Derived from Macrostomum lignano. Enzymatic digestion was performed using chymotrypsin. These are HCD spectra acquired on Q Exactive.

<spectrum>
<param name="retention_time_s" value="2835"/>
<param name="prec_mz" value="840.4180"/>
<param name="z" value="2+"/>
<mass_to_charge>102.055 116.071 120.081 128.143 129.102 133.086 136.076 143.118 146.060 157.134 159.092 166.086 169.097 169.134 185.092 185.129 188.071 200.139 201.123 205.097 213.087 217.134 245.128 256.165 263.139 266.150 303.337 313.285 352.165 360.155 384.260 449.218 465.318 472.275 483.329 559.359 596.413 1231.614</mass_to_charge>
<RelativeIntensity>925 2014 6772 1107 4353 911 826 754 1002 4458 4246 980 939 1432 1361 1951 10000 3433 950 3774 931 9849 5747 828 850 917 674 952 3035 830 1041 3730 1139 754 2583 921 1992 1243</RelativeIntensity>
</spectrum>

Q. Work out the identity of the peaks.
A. 102.055: Imm-E, 120.081: Imm-F, 157.134: a2, 159.092: Imm-W, 185.092: internal DP-28, 185.129: b2, 200.139: internal AK, 205.097: y1, 213.087: internal DP, 217.134: internal PF-28, 245.128: internal PF, 256.165: b3, 352.165: y2, 360.155: internal DPF, 384.260: b4, 449.218: y3, 465.318: b5-18, 483.329: b5, 596.413: b6, 1231.614: b11

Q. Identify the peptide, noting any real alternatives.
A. AIAKVLFDEEDPFW
Certainty: 99%

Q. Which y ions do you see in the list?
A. y1, y2 and y3.

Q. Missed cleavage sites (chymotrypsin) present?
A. 3, located after L6, F7 and F13.

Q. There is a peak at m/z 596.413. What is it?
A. The peak at m/z 596.413 belongs to b6, i.e. the first 6 residues (AIAKVL), charge 1+.

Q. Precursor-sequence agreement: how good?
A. The m/z calculates to 840.4194, so the error is -1.7 ppm.